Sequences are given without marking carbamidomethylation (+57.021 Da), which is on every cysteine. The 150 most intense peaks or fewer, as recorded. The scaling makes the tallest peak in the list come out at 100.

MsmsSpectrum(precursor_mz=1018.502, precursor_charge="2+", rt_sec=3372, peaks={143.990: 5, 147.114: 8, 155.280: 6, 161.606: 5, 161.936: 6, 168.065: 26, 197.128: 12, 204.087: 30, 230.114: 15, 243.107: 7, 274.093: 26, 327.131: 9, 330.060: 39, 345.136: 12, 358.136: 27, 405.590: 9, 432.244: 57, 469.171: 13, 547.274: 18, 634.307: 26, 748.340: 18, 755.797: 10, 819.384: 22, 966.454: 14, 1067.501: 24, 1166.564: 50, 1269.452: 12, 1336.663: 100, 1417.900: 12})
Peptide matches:
1. TQDGGQIGIVTFANSDGLDK	firm, 99%
Elemental formula: C86H138N24O33
Theoretical neutral mass: 2034.9858 Da
Matched intensity: 66%
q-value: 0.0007
Order not shown by the fragments: T1-Q2, G4-I7, G8-I9, G17-D19
Annotation: 147.114 y1; 230.114 b2; 243.107 internal GGQ; 327.131 b3-18; 345.136 b3; 358.136 internal QDGG; 432.244 y4; 547.274 y5; 634.307 y6; 748.340 y7; 819.384 y8; 966.454 y9; 1067.501 y10; 1166.564 y11; 1336.663 y13

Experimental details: Proteolysis was carried out with trypsin.